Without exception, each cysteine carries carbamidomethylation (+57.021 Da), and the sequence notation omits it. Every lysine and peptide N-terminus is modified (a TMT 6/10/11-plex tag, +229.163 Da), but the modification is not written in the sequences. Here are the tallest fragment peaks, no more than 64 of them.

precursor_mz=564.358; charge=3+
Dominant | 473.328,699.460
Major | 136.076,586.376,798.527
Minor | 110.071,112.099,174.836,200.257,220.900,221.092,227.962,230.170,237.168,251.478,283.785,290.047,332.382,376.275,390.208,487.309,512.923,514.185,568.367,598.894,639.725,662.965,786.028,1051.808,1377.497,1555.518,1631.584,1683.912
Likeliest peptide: GLSVLVYGSIPK, probability 99%
Modifications: only the fixed ones
Formula: C74[13C]8H137N15[15N]2O20
Calculated monoisotopic mass: 1690.0435 Da
Intensity explained: 65%
Bonds covered: 6 of 11
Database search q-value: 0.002
From protein: Citrate transport protein (sea, Q7KSQ0)
Protein's organism: Drosophila melanogaster
Order taken from the database: G1-S3, Y7-I10
Peak labels: y2 473.33 | b5 699.46 | Y immonium 136.08 | b6 798.53 | b4 586.38 | b3 487.31 | y1 376.28 | whole tag 230.17 | b4-H2O 568.37 | y2^2+ 237.17 | internal YG 221.09

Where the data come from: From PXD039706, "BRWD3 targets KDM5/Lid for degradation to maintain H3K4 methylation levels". Material from Drosophila melanogaster was analysed. Conditions of this sample: material: embryos; time: 18-24 h after egg laying; extract: anti-HA immunoprecipitation; mixed conditions: BRWD3-HA IP and Oregon-R control IP, 3 replicates each. The protein sample was treated with trypsin for digestion. Spectra from Orbitrap Fusion, fragmentation method HCD.